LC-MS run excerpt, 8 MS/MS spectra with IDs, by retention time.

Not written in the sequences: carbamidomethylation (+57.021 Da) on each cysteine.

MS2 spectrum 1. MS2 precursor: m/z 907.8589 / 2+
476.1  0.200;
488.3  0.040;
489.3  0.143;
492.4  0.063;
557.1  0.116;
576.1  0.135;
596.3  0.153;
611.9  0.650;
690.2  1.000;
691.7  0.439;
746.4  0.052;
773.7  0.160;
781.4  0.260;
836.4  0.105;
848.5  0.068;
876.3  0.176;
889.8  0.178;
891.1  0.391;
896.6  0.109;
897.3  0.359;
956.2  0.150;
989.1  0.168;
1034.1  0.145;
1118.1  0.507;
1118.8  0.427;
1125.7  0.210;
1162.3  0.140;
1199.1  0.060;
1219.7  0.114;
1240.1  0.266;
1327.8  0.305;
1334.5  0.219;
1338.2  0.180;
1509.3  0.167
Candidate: RDTDSDTQDANDSSCK
Chance of being right: 0.90
Precursor error: +0.7 ppm
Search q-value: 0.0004
Observed mass: 1813.703 Da
Interpreted peaks:
y5: 596.3
y7: 781.4
y8: 896.6
y10: 1125.7
y12: 1327.8
b4: 488.3
b6: 690.2
b11: 1219.7
b12: 1334.5
y11-H2O++: 611.9
b5-H2O: 557.1

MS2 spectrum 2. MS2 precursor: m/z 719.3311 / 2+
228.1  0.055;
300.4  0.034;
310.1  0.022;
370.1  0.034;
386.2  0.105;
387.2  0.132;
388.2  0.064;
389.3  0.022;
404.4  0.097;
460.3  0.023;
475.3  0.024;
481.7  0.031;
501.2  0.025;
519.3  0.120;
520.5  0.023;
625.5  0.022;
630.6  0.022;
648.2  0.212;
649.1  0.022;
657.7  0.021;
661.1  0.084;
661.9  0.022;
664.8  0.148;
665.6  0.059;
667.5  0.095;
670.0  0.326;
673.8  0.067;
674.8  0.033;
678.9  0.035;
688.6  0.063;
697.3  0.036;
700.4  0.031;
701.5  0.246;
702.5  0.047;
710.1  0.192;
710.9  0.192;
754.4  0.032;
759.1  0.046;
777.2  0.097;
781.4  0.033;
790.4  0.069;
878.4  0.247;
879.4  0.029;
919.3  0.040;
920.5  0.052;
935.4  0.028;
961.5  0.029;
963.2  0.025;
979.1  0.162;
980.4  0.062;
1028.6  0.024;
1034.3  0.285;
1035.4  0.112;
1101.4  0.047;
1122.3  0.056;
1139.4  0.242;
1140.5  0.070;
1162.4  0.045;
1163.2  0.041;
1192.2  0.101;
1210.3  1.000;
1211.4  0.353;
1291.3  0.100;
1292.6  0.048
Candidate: VKACTTEEDQEK
Chance of being right: 0.99
Precursor error: +1.6 ppm
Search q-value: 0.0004
Observed mass: 1436.648 Da
Interpreted peaks:
y3: 404.4
y4: 519.3
y5: 648.2
y6: 777.2
y7: 878.4
y8: 979.1
y9: 1139.4
y10: 1210.3
y11++: 670.0
b2: 228.1
b6: 661.1
b7: 790.4
b8: 919.3
b9: 1034.3
b10: 1162.4
b11: 1291.3
y3-H2O: 386.2
y4-H2O: 501.2
y6-H2O: 759.1
y9-NH3: 1122.3
p-H2O++: 710.1
y5 13C: 649.1
b6 13C: 661.9
y7 13C: 879.4
b9 13C: 1035.4
y9 13C: 1140.5
y10 13C: 1211.4

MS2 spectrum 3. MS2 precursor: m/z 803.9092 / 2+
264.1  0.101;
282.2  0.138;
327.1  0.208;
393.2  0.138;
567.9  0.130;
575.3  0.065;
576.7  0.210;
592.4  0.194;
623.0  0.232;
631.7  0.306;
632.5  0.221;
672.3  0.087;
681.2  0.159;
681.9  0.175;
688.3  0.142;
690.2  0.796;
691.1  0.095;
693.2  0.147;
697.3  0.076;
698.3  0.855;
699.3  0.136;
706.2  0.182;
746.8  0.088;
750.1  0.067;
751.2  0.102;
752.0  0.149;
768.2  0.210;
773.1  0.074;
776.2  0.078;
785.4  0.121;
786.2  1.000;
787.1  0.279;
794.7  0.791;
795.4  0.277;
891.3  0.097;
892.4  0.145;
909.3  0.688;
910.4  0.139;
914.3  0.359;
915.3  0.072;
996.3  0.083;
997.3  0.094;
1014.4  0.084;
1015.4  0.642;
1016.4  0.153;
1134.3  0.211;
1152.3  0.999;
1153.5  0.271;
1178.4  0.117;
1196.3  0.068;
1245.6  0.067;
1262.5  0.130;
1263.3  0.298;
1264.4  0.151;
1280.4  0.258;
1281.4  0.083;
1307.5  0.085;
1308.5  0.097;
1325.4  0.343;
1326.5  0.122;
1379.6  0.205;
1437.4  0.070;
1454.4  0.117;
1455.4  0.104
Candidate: VLDTLRDAMMSQAR
Chance of being right: 0.90
Precursor error: +4.4 ppm
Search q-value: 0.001
Observed mass: 1605.804 Da
Interpreted peaks:
y5: 592.4
y8: 909.3
y10: 1178.4
b6: 698.3
b9: 1015.4
y5-NH3: 575.3
y6-NH3: 706.2
y7-H2O: 776.2
y8-H2O: 891.3
y11-NH3: 1262.5
b6-NH3: 681.2
b9-H2O: 997.3
a7: 785.4
p-H2O++: 794.7
b6 13C: 699.3
y8 13C: 910.4
b9 13C: 1016.4

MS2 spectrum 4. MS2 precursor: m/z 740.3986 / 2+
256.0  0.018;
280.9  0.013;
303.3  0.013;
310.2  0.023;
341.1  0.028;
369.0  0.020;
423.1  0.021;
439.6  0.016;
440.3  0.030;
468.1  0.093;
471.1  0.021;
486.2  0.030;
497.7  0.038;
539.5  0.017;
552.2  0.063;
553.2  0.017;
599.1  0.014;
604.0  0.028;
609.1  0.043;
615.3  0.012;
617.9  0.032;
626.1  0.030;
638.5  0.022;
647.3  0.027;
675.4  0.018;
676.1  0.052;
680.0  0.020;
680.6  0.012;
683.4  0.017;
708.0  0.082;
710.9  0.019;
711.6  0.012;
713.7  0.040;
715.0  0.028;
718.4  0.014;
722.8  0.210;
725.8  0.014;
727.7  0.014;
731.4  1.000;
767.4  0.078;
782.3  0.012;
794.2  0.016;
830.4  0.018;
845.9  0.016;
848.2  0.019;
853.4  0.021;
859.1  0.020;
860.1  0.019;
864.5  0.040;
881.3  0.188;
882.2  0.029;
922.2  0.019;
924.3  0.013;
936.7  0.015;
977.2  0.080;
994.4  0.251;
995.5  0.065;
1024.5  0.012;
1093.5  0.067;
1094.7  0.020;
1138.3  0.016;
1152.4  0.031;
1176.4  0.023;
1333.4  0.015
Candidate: EGSLVINSKNQYK
Chance of being right: 0.99
Precursor error: +6.6 ppm
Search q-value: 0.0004
Observed mass: 1478.783 Da
Interpreted peaks:
y2: 310.2
y4: 552.2
y6: 767.4
y7: 881.3
y8: 994.4
y8++: 497.7
y9: 1093.5
y10++: 604.0
y11++: 647.3
b5: 486.2
y7-NH3: 864.5
b5-H2O: 468.1
b11-H2O: 1152.4
p-H2O++: 731.4
y4 13C: 553.2
y7 13C: 882.2
y8 13C: 995.5
y9 13C: 1094.7

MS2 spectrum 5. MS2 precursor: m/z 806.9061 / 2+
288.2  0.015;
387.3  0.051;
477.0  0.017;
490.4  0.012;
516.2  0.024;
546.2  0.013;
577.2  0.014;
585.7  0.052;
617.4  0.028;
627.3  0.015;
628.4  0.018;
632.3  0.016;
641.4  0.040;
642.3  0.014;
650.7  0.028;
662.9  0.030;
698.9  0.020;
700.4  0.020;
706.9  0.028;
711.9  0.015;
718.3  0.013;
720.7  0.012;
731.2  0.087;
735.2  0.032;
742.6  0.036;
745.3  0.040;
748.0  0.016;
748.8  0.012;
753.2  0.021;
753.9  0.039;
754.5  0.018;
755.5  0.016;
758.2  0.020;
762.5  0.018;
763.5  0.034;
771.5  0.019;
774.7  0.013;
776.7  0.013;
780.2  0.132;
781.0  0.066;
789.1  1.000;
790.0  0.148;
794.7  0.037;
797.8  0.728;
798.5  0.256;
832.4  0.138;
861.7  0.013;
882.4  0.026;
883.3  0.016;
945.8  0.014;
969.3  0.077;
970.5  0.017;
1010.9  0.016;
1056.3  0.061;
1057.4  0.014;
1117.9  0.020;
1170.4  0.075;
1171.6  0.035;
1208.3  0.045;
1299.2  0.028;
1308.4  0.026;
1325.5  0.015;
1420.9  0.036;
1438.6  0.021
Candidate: EALENSHTNTEVLR
Chance of being right: 0.99
Precursor error: +7.7 ppm
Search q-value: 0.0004
Observed mass: 1611.798 Da
Interpreted peaks:
y3: 387.3
y4: 516.2
y6: 731.2
y7: 832.4
y8: 969.3
y9: 1056.3
y10: 1170.4
y10++: 585.7
y11++: 650.7
y12++: 706.9
b8: 882.4
b13: 1438.6
b11-H2O: 1208.3
b12-NH3: 1308.4
a7: 753.2
p-H2O++: 797.8
p-NH3++: 798.5
b8 13C: 883.3
y9 13C: 1057.4
y10 13C: 1171.6

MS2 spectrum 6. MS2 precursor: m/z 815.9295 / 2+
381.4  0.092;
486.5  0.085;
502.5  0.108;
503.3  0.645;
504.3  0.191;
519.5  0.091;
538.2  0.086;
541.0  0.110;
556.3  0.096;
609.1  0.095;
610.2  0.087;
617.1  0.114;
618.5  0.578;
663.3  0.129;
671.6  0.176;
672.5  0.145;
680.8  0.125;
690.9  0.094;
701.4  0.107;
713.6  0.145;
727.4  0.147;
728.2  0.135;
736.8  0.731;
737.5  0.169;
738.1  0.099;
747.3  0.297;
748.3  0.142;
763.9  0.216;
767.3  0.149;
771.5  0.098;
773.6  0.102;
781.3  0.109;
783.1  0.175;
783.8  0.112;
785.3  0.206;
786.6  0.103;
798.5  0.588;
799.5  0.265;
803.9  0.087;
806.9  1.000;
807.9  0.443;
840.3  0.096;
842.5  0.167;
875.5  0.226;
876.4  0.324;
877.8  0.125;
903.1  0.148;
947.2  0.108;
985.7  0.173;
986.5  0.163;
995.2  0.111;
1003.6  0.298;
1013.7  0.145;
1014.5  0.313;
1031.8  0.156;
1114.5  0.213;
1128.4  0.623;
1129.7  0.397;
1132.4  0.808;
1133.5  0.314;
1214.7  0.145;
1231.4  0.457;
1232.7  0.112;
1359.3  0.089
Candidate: SALQVEQKEDSQIR
Chance of being right: 0.99
Precursor error: +7.5 ppm
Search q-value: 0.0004
Observed mass: 1629.844 Da
Interpreted peaks:
y4: 503.3
y5: 618.5
y6: 747.3
y7: 875.5
y8: 1003.6
y8++: 502.5
y9: 1132.4
y10: 1231.4
y12++: 736.8
b9: 1013.7
b10: 1128.4
y9-H2O: 1114.5
p-H2O++: 806.9
y4 13C: 504.3
y6 13C: 748.3
y9 13C: 1133.5

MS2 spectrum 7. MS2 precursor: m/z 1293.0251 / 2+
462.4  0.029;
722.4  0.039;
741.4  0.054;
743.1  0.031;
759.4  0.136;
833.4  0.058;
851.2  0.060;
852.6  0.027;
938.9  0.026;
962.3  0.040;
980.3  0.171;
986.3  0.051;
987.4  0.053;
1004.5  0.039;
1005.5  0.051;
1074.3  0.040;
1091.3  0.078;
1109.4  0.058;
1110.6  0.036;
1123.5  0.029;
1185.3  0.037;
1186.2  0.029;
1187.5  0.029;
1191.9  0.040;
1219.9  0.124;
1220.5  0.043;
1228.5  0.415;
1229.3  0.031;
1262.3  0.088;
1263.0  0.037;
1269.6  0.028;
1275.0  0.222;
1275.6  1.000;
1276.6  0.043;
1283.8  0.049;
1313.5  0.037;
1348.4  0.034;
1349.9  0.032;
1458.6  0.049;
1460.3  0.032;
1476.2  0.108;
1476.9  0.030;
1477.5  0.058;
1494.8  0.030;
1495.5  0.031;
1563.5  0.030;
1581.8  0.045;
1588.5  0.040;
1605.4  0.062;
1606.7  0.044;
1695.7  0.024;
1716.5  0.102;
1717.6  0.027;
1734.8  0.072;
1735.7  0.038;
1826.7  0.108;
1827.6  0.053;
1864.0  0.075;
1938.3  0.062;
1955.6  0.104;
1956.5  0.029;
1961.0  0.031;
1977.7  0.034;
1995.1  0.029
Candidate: ESRQEEMNSQQEEEEMETDAR
Chance of being right: 0.99
Precursor error: +2.6 ppm
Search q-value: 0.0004
Observed mass: 2584.036 Da
Interpreted peaks:
y6: 722.4
y7: 851.2
y8: 980.3
y9: 1109.4
y14: 1695.7
y15: 1826.7
y16: 1955.6
y20++: 1228.5
b6: 759.4
b8: 1004.5
b13: 1605.4
y7-H2O: 833.4
y8-H2O: 962.3
y10-H2O: 1220.5
y11-H2O: 1348.4
y12-NH3: 1477.5
y13-H2O: 1563.5
b6-H2O: 741.4
b8-H2O: 986.3
b8-NH3: 987.4
b9-NH3: 1074.3
b12-H2O: 1458.6
b13-NH3: 1588.5
b14-H2O: 1716.5
b16-NH3: 1977.7
y20-H2O++ or y20-NH3++: 1219.9
y9 13C: 1110.6
y15 13C: 1827.6
y16 13C: 1956.5

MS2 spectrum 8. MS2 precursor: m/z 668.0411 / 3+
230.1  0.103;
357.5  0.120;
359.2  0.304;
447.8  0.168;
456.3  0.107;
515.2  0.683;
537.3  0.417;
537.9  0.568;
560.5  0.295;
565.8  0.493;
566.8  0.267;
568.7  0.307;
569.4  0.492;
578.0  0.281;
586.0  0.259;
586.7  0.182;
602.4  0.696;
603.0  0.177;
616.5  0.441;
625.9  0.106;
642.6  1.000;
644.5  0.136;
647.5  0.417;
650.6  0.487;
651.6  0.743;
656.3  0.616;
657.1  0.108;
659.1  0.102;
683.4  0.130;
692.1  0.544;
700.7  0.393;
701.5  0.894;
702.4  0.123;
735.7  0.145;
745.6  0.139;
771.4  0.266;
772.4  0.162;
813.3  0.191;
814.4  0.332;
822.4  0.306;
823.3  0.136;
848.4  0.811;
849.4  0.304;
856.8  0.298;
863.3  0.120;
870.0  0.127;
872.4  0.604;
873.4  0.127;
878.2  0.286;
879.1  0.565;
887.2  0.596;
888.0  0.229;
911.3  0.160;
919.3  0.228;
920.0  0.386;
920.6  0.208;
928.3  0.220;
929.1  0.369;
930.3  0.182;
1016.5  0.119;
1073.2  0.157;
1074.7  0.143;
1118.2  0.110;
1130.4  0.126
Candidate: TQEKVNATGPQFVSGVIVK
Chance of being right: 0.99
Precursor error: +6.0 ppm
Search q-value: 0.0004
Observed mass: 2001.101 Da
Interpreted peaks:
y5: 515.2
y6: 602.4
y7: 701.5
y8: 848.4
y10++: 537.3
y11: 1130.4
y11++: 565.8
y12++: 616.5
y17++: 887.2
b2: 230.1
b7: 771.4
b8: 872.4
b11++: 578.0
b13++: 700.7
b17++: 879.1
b18++: 928.3
b9-H2O++: 456.3
b17-H2O++: 870.0
y3 or b3: 359.2
b12++ or y13++: 651.6
y7-H2O or b6-NH3: 683.4
b16-H2O++ or y16-H2O++: 813.3
y16++ or b16++: 822.4
y7 13C: 702.4
b7 13C: 772.4
y8 13C: 849.4
b8 13C: 873.4

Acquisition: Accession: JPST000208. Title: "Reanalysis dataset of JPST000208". This one is from Homo sapiens. Experimental condition: material: cultured cells; health: colorectal cancer; mixed cell lines: SW480 (non-metastatic) and SW620 (metastatic). Digestion protease: trypsin. Instrument = LTQ Orbitrap Velos. Fragment m/z values are accurate only to about 0.5.